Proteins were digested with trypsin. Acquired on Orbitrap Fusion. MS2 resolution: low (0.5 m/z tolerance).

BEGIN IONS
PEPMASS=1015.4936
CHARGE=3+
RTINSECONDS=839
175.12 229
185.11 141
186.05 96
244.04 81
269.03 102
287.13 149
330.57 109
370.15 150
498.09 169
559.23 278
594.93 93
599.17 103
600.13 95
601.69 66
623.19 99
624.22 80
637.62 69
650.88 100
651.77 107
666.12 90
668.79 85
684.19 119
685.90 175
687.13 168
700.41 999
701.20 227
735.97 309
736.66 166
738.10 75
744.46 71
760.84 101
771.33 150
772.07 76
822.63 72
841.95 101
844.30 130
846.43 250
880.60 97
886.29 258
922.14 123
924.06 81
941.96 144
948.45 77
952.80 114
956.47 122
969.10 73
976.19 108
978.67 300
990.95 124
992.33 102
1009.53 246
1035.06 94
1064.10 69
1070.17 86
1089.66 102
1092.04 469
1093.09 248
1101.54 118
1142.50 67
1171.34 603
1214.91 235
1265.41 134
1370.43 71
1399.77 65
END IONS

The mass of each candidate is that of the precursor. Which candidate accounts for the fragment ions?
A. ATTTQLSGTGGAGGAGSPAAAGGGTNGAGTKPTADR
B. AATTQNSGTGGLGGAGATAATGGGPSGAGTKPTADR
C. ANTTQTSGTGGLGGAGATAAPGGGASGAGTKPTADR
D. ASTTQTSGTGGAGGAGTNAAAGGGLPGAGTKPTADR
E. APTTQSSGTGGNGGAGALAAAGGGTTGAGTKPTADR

C (ANTTQTSGTGGLGGAGATAAPGGGASGAGTKPTADR).

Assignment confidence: 99%
Assigned peaks:
* 175.12 = y(1)
* 269.03 = b(3)-18
* 287.13 = b(3)
* 370.15 = b(4)-18
* 559.23 = y(5)
* 594.93 = y(13)^2+
* 599.17 = b(6)-18
* 651.77 = y(15)^2+
* 700.41 = y(16)^2+
* 735.97 = y(17)^2+
* 771.33 = y(18)^2+ or y(7)-17
* 844.30 = b(9)-18
* 886.29 = y(21)^2+
* 956.47 = y(10)-17
* 978.67 = y(24)^2+
* 1009.53 = precursor-18^3+
* 1035.06 = y(25)^2+
* 1089.66 = b(12)
* 1092.04 = y(27)^2+
* 1142.50 = y(28)^2+
* 1171.34 = y(29)^2+
* 1214.91 = y(30)^2+
* 1265.41 = y(31)^2+
* 1399.77 = y(16)